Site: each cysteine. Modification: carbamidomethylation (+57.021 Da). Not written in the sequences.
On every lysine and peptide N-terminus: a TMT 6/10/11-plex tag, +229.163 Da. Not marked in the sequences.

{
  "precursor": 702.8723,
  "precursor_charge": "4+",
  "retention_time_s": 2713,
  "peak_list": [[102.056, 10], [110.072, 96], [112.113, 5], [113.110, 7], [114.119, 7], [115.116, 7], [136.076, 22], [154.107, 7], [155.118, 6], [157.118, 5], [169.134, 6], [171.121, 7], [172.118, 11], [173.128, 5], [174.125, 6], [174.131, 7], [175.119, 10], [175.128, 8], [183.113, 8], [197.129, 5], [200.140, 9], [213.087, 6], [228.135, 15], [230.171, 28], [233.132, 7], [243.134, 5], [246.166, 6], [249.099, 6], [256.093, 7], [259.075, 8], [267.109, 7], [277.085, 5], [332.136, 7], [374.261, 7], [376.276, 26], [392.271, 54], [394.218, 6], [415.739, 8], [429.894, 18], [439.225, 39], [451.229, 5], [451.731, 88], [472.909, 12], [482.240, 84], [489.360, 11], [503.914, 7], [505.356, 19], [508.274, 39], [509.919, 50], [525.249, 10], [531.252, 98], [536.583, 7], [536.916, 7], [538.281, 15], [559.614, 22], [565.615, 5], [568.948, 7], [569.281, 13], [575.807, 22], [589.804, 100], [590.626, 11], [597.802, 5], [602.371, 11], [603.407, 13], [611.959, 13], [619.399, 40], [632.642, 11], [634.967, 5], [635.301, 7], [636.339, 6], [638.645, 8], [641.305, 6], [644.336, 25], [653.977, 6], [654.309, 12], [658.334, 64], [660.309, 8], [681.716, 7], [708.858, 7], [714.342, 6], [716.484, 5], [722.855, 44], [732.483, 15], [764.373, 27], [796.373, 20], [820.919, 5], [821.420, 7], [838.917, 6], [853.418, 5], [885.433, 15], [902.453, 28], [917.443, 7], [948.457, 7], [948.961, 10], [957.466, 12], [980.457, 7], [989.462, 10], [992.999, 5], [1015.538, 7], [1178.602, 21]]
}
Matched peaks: {"376.28": "y1 +K", "489.36": "y2 +L", "603.41": "y3 +N", "716.48": "y4 +I", "636.34": "y14+++", "394.22": "b5++", "902.45": "b6 +D", "451.73": "b6++", "1015.54": "b7 +L", "508.27": "b7++", "1178.60": "b8 +Y", "589.80": "b8++", "658.33": "b9++ +H", "439.23": "b9+++", "722.86": "b10++ +E", "482.24": "b10+++", "536.58": "b11+++ +M[Dioxidation]", "885.43": "b6-NH3", "714.34": "b10-NH3++", "200.14": "IN-CO internal", "228.14": "IN internal", "243.13": "IE internal", "249.10": "HE-H2O internal", "267.11": "HE internal", "102.06": "immonium E", "110.07": "immonium H", "136.08": "immonium Y", "230.17": "intact tag", "536.92": "b11+++ M+1"}
Candidate: TREGNDLYHEM[Dioxidation]IESGVINLK
Match probability: 80%
Alternative assignments: anything else (20%)
Neutral mass: 2807.460 Da

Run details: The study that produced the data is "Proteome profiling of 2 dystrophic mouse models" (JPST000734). Material from Mus musculus was analysed. Sample details: strain: C57BL/6 background; material: tibialis anterior muscle; health: mixed: healthy and Duchenne muscular dystrophy models; time: 16 weeks of age; multiplexed genotypes: wild type, mdx, mdx52 (3 mice each); fraction: IEF fraction 71. Peptides were produced with trypsin as the protease. The peptide ions were fragmented by HCD; the mass spectrometer was Q Exactive.